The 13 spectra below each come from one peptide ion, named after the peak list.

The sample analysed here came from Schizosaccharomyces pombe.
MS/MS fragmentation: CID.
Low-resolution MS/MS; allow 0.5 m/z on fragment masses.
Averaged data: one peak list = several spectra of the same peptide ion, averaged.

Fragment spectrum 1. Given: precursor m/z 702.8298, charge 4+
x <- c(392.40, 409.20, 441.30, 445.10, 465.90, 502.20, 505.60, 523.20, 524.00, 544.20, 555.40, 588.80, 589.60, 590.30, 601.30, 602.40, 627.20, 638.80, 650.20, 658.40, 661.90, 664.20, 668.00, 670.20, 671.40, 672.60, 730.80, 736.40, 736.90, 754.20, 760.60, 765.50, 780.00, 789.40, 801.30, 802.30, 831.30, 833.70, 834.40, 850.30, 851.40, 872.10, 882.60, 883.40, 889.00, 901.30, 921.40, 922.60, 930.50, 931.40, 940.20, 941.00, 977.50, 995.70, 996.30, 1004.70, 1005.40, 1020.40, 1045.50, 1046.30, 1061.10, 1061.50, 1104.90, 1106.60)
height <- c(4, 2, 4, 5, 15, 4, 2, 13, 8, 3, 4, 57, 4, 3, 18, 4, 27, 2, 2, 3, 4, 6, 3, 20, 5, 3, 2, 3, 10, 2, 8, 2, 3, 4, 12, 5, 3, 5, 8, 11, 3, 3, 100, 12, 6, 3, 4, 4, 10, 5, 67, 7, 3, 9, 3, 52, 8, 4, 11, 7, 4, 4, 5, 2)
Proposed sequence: KYPIVSIEDPFDQDDWSAWTHMK (probable, 90%)
Peak annotations:
ion	m/z
y_14(2+)	882.60
y_15(2+)	940.20
y_14(3+)	588.80
y_16(2+)	1004.70
y_15(3+)	627.20
y_16(3+) or b_6-18	670.20
b_5	601.30
b_8(2+)	465.90
b_9(2+)	523.20
b_7 or y_20-18(3+)	801.30
b_9	1045.50
y_18(3+)	736.90
b_8	930.50
b_9+i	1046.30
b_8+i	931.40
b_4	502.20
b_5+i	602.40

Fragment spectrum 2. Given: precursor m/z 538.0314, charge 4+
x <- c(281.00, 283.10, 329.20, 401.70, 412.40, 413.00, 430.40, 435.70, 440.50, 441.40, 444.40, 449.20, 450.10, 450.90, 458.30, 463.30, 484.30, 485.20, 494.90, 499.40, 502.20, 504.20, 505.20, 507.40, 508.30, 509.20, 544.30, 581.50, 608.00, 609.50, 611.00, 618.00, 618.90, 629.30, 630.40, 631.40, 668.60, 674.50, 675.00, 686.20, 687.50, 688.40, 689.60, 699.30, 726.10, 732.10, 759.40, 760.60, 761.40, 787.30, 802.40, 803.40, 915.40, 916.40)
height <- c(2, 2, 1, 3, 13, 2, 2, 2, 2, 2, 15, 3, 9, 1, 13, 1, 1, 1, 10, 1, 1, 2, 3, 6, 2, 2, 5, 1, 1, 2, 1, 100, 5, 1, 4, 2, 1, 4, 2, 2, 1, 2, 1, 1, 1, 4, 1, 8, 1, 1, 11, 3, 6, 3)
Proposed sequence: KSLTSLGDIFVNDAFGTAHR (secure, 99%)
Peak annotations:
ion	m/z
y_11(2+)	618.00
y_11(3+) or b_4-18	412.40
b_9(2+)	458.30
b_8	802.40
y_9(2+)	494.90
y_12(3+)	450.10
y_14(2+)	760.60
b_9	915.40
y_14(3+)	507.40
y_10(2+)	544.30
b_6	630.40
b_8+i	803.40
b_9+i	916.40
b_8(2+)	401.70
y_6	688.40
b_6+i	631.40

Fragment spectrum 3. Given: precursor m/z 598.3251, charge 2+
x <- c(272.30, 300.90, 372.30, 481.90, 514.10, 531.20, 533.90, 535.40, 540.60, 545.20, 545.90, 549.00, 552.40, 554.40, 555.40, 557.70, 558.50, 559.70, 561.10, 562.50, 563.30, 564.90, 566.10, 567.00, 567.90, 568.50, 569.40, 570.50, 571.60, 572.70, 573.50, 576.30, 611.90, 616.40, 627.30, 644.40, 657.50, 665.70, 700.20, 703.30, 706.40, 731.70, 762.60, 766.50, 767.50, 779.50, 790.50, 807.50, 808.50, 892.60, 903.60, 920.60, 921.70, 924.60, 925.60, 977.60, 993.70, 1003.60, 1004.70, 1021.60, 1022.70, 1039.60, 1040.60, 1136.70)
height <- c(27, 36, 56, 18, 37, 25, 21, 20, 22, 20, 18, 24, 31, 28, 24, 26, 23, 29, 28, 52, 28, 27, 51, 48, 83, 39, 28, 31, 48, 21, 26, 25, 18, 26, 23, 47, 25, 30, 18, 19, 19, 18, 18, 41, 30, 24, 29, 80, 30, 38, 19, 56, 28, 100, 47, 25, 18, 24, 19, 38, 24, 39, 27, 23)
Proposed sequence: RDGTTLYLTR (secure, 99%)
Peak annotations:
ion	m/z
y_8	924.60
b_7	807.50
b_8	920.60
b_6	644.40
y_8+i	925.60
y_6	766.50
y_9	1039.60
b_9	1021.60
y_4	552.40
b_7+i	808.50
b_7-17	790.50
b_8+i	921.70
y_9+i	1040.60
b_2	272.30
a_6	616.40
b_5	531.20
a_7	779.50
b_9+i	1022.70
b_9-18	1003.60
b_6-17	627.30
y_4-17	535.40
b_9-18+i	1004.70
b_8-17	903.60

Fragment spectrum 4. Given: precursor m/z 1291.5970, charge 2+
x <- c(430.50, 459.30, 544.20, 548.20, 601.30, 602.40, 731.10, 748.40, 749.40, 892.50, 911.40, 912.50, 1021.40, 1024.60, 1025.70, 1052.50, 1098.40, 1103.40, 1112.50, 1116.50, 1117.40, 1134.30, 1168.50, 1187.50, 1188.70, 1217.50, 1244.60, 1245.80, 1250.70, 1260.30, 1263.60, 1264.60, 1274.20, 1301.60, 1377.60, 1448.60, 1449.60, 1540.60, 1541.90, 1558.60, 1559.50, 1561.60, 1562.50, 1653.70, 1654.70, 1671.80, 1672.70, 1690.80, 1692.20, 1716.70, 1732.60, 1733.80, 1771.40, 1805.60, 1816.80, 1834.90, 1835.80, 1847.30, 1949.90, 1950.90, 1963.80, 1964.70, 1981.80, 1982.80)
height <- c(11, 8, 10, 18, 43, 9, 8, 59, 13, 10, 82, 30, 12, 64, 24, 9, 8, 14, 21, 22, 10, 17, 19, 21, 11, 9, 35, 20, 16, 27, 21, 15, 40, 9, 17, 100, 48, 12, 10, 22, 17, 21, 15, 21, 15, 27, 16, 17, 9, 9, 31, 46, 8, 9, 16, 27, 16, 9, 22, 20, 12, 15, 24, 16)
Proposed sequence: M[Oxidation]VLSGEGSDEIFGGYLYFGNAPSR (secure, 99%)
Peak annotations:
ion	m/z
y_13	1448.60
y_8	911.40
y_9	1024.60
y_7	748.40
y_13+i	1449.60
y_6	601.30
y_11	1244.60
y_8+i	912.50
b_16	1671.80
b_17	1834.90
y_9+i	1025.70
b_18	1981.80
b_11-18	1116.50
y_18	1949.90
b_15	1558.60
y_14	1561.60
b_12-18	1263.60
b_16-18	1653.70
y_10	1187.50
y_18+i	1950.90
y_22(2+)	1168.50
y_15	1690.80
b_11	1134.30
b_15+i	1559.50
b_14-18	1377.60
b_17-18	1816.80
b_18+i	1982.80
b_16+i	1672.70
b_17+i	1835.80
y_14+i	1562.50
b_16-18+i	1654.70
b_12-18+i	1264.60
b_18-18+i	1964.70
b_15-18	1540.60
b_18-18	1963.80
b_10	1021.40
y_10+i	1188.70
b_9	892.50
y_5	544.20
b_11-18+i	1117.40
y_6+i	602.40
y_16	1805.60
y_12	1301.60
y_7-17	731.10

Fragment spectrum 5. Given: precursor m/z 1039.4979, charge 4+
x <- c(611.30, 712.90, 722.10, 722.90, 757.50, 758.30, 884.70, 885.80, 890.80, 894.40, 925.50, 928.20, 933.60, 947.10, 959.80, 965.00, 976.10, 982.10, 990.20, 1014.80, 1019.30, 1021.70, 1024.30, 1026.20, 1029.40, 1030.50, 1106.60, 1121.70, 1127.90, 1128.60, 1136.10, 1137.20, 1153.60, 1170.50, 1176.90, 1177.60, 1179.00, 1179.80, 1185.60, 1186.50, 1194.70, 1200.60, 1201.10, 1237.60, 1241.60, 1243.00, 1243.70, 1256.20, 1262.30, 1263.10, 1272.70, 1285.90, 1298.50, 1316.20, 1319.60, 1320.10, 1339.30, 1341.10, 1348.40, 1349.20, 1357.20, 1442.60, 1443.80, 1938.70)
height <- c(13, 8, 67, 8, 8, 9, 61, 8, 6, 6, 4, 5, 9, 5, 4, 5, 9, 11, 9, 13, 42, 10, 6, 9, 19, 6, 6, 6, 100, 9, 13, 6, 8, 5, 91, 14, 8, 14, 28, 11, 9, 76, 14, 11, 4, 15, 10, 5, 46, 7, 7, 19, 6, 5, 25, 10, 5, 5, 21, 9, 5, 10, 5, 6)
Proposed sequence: QATAGQAFPQLVFDHWSPM[Oxidation]SGDPLDPTSKPGQIVC[Carbamidomethyl]EAR (probable, 90%)
Peak annotations:
ion	m/z
y_30(3+) or b_21-18(2+)	1127.90
y_31(3+)	1176.90
y_32(3+)	1200.60
y_13(2+)	722.10
y_16(2+)	884.70
y_34(3+)	1262.30
b_22-18(2+)	1185.60
y_36(3+)	1319.60
b_25-18(2+)	1348.40
y_35(3+)	1285.90
y_9	1029.40
b_23(2+) or y_33(3+)	1243.00
y_22(2+)	1179.80
b_7-17	611.30
y_21(2+)	1136.10
y_26(3+)	982.10
y_13	1442.60
b_8-17	758.30
b_22(2+) or b_12-18	1194.70
b_8-18	757.50
y_23(2+)	1272.70
y_9+i	1030.50
b_25(2+)	1357.20
y_24(2+)	1341.10

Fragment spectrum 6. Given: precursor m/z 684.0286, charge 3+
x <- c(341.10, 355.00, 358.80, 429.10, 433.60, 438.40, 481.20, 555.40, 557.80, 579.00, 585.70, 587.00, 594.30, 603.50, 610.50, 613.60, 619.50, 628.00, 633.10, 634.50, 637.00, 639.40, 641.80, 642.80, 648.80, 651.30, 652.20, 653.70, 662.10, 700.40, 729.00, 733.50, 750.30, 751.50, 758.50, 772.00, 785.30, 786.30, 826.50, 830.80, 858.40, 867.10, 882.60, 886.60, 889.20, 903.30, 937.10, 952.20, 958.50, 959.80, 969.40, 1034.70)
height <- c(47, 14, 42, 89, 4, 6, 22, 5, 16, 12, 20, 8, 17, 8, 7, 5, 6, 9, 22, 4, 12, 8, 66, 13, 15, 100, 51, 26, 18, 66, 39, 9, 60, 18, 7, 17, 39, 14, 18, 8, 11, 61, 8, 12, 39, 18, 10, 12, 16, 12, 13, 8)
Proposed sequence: NMIILPEM[Oxidation]VGSVVGIYNGK (probable, 85%)
Peak annotations:
ion	m/z
y_6	651.30
b_12-18(2+)	641.80
b_13(2+)	700.40
b_16(2+)	867.10
y_7	750.30
y_6+i	652.20
b_3-18	341.10
b_15(2+)	785.30
b_14(2+)	729.00
y_4	481.20
y_17(2+)	903.30
y_5	594.30
b_8	958.50
b_10(2+)	557.80
y_14(2+)	733.50

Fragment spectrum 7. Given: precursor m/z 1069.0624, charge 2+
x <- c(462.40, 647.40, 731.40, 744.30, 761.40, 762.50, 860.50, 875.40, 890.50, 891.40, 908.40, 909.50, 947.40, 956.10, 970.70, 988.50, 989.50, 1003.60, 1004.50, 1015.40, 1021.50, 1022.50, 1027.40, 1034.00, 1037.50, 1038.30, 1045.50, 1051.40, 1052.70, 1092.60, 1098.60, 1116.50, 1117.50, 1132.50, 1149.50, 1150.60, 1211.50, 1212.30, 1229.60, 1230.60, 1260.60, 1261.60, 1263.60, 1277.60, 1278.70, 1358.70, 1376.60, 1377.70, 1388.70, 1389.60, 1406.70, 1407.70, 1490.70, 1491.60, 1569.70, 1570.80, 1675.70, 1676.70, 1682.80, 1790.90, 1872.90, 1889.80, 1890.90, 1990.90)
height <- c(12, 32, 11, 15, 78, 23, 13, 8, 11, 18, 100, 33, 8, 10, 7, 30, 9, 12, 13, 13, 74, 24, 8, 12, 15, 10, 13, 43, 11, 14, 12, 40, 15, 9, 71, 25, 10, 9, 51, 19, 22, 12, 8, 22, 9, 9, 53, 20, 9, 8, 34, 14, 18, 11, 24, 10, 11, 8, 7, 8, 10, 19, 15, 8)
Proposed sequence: ILLDLYEQGALFNGQDVTK (secure, 99%)
Peak annotations:
ion	m/z
y_8	908.40
y_7	761.40
y_9	1021.50
y_11	1149.50
b_12	1376.60
b_11	1229.60
b_10	1116.50
y_13	1406.70
y_8+i	909.50
y_6	647.40
b_8	988.50
y_11+i	1150.60
y_9+i	1022.50
y_14	1569.70
y_7+i	762.50
y_12	1277.60
y_12-17	1260.60
b_12+i	1377.70
b_11+i	1230.60
b_17	1889.80
y_8-17	891.40
b_13	1490.70
y_7-17	744.30
b_10+i	1117.50
b_17+i	1890.90
y_10	1092.60
y_13+i	1407.70
b_9	1045.50
b_7	860.50
y_9-17	1004.50
y_18-18(2+) or y_9-18	1003.60
y_4	462.40
y_12-17+i	1261.60
b_10-18	1098.60
b_6	731.40
b_15	1675.70
y_16-18(2+) or y_8-18	890.50
b_13+i	1491.60
b_17-17	1872.90
y_17(2+)	956.10
y_14+i	1570.80
y_11-17	1132.50
b_12-18	1358.70
b_8+i	989.50
y_13-18	1388.70
y_12+i	1278.70
b_16	1790.90
b_9-18	1027.40
b_18	1990.90
b_15+i	1676.70
b_8-18	970.70
y_15	1682.80

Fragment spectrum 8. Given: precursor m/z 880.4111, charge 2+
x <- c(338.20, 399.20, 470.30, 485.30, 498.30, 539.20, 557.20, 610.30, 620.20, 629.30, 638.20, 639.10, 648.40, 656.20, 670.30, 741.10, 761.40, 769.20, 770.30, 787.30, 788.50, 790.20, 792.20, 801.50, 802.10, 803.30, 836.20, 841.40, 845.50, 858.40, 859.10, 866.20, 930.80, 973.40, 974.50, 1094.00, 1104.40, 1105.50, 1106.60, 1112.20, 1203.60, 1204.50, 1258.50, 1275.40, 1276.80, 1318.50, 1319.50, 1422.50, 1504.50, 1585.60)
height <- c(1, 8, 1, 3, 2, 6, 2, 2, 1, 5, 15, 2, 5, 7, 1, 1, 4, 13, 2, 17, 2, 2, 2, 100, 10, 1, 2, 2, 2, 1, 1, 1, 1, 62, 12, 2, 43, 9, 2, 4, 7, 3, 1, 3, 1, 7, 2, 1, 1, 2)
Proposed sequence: SAPWDVMPDLYFYR (secure, 99%)
Peak annotations:
ion	m/z
y_12(2+)	801.50
y_7	973.40
y_8	1104.40
b_7	787.30
b_6-18	638.20
b_7-18	769.20
y_7+i	974.50
y_8+i	1105.50
y_9	1203.60
b_6	656.20
y_10	1318.50
b_5-18	539.20
y_4	648.40
y_5	761.40
b_10	1112.20
y_3	485.30
y_9+i	1204.50
b_11	1275.40
b_7-18+i	770.30
b_6-18+i	639.10
y_10+i	1319.50

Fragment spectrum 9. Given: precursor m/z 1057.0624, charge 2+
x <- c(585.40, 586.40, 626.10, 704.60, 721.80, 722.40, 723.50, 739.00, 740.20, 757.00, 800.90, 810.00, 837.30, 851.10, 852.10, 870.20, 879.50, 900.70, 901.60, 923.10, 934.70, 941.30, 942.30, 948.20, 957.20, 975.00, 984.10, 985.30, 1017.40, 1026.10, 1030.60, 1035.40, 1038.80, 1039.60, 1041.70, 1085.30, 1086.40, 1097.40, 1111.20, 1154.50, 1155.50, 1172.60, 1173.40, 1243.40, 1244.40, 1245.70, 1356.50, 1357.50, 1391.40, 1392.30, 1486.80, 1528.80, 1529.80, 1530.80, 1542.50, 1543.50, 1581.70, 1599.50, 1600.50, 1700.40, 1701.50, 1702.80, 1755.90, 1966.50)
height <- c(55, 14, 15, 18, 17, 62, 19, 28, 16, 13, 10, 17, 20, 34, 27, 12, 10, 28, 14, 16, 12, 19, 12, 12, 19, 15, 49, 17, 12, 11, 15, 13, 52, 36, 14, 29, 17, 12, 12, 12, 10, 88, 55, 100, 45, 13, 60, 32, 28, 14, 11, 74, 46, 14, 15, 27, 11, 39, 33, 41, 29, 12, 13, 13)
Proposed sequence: LSLVTGGEIASTFDHPELVK (secure, 99%)
Peak annotations:
ion	m/z
y_11	1243.40
y_10	1172.60
b_15	1528.80
y_6	722.40
y_12	1356.50
y_10+i	1173.40
y_5	585.40
y_8 or b_19(2+)	984.10
b_15+i	1529.80
y_11+i	1244.40
y_16	1700.40
y_15	1599.50
y_16(2+)	851.10
y_15+i	1600.50
y_12+i	1357.50
y_9	1085.30
y_16+i	1701.50
b_14	1391.40
b_8-18	739.00
y_7	837.30
y_6+i	723.50
b_10	941.30
y_9+i	1086.40
y_14	1542.50
b_14+i	1392.30
y_5+i	586.40
b_8	757.00
b_9	870.20
b_10+i	942.30

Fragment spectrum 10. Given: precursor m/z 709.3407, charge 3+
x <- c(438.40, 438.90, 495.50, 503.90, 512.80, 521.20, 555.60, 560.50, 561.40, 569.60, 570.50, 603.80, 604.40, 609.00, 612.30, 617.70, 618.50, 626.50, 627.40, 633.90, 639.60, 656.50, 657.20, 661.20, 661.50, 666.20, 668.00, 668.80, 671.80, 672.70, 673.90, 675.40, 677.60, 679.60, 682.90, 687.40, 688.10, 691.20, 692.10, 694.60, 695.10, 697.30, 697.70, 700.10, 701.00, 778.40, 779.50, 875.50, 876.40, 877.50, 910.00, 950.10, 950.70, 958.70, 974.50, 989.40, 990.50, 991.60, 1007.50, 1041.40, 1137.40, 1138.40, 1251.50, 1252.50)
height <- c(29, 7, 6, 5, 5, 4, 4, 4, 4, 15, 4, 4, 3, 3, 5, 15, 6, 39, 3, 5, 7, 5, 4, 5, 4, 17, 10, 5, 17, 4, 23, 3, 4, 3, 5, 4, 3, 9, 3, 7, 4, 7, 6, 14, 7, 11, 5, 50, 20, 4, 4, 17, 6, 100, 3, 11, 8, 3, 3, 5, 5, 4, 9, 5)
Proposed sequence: LPPPSHEESYNPPEEYLK (probable, 90%)
Peak annotations:
ion	m/z
y_16(2+)	958.70
y_7	875.50
b_11(2+)	626.50
y_7(2+)	438.40
y_7+i	876.40
y_17(3+)	671.80
b_10(2+)	569.60
b_11-17(2+) or b_11-18(2+)	617.70
y_6	778.40
y_8	989.40
b_11	1251.50
b_10	1137.40
b_11+i	1252.50
y_6+i	779.50
b_10+i	1138.40
y_15(2+)	910.00
b_9	974.50

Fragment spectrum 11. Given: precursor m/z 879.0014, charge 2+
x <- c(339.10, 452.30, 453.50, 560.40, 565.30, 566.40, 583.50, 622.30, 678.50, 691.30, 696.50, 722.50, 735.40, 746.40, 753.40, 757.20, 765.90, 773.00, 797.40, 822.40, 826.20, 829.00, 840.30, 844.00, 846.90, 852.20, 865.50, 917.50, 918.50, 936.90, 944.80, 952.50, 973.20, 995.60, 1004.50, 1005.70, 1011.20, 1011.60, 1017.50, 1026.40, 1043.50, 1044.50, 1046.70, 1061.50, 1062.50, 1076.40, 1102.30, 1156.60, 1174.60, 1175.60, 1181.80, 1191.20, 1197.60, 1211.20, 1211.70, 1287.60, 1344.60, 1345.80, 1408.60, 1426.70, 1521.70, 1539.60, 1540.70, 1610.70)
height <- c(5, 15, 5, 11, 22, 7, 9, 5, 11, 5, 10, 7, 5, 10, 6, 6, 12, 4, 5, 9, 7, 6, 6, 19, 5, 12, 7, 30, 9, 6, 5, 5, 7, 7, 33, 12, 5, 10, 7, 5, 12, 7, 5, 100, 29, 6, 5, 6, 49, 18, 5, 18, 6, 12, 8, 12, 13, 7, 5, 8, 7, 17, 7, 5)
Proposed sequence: LISVGIIGSGNWGTAIAK (secure, 99%)
Peak annotations:
ion	m/z
y_11	1061.50
y_12	1174.60
y_10	1004.50
y_9	917.50
y_11+i	1062.50
b_6-18	565.30
y_12+i	1175.60
b_5-18	452.30
y_14	1344.60
y_13	1287.60
y_16(2+)	765.90
y_11-18	1043.50
y_6	560.40
b_7-18	678.50
b_7	696.50
b_11	1011.60
y_7	746.40
y_17(2+) or b_9-18	822.40
y_9+i	918.50
b_6	583.50
y_15(2+)	722.50
b_6-18+i	566.40
b_12	1197.60
y_12-18	1156.60
b_8	753.40
b_8-18	735.40

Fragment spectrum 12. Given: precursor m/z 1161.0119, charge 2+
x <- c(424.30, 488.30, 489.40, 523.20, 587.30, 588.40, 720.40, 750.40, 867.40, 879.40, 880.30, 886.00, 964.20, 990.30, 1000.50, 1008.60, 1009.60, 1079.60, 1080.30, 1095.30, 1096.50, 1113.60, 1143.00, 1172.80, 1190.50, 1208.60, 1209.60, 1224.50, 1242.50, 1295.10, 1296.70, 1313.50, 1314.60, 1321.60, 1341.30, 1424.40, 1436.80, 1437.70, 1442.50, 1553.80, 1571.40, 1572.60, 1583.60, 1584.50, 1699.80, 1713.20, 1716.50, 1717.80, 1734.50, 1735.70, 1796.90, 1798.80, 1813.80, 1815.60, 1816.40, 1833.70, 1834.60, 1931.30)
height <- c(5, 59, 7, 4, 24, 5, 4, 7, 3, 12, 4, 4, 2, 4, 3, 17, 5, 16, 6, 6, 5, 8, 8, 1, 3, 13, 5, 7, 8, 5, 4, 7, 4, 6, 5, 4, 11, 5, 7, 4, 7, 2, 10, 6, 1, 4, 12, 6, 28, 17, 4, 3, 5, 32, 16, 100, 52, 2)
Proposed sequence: SDAYATEFDLEAEEYVPM[Oxidation]PK (secure, 99%)
Peak annotations:
ion	m/z
b_16	1833.70
y_4	488.30
b_16+i	1834.60
b_16-18	1815.60
b_15	1734.50
y_5	587.30
y_8	1008.60
b_15+i	1735.70
b_16-18+i	1816.40
y_9	1079.60
y_10	1208.60
b_15-18	1716.50
y_7	879.40
y_12	1436.80
y_13	1583.60
b_10	1113.60
b_11	1242.50
y_6	750.40
b_13	1442.50
y_4+i	489.40
b_11-18	1224.50
b_12	1313.50
y_13+i	1584.50
b_10-18	1095.30
y_11	1321.60
y_5+i	588.40
y_15	1813.80
y_12+i	1437.70
y_10+i	1209.60
b_10-18+i	1096.50
y_8+i	1009.60
b_12+i	1314.60
b_7-18	720.40
b_14-18	1553.80
y_15-17	1796.90
y_7+i	880.30
y_8-18	990.30
y_10-18	1190.50
b_9	1000.50
b_8-18	867.40

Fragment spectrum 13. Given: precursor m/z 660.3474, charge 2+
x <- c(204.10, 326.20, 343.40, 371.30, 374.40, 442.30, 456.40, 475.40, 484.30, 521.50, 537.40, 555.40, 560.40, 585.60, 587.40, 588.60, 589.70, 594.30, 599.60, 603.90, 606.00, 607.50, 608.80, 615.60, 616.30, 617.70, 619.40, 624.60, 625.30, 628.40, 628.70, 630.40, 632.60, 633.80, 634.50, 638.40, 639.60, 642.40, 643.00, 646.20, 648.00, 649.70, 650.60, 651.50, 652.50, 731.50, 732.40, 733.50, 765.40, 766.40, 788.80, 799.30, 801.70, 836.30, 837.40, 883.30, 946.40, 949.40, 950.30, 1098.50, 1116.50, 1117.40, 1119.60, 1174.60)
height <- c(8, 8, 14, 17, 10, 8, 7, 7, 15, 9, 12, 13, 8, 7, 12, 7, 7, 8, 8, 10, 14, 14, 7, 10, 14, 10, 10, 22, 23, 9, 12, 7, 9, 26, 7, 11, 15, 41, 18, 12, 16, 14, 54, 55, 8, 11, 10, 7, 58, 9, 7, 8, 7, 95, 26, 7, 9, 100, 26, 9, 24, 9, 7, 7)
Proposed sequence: LSGILADEM[Oxidation]GLGK (secure, 99%)
Peak annotations:
ion	m/z
y_9	949.40
y_8	836.30
y_7	765.40
precursor-18(2+)	651.50
y_8+i	837.40
y_9+i	950.30
b_11	1116.50
b_4	371.30
b_5	484.30
a_4	343.40
b_6	555.40
b_6-18	537.40
y_4	374.40
y_12(2+)	603.90
y_5	521.50
b_11-18	1098.50
b_11+i	1117.40
b_9	946.40
y_7+i	766.40
y_11(2+)	560.40
b_8	799.30
y_2	204.10
a_5	456.40
y_9(2+)	475.40
y_11	1119.60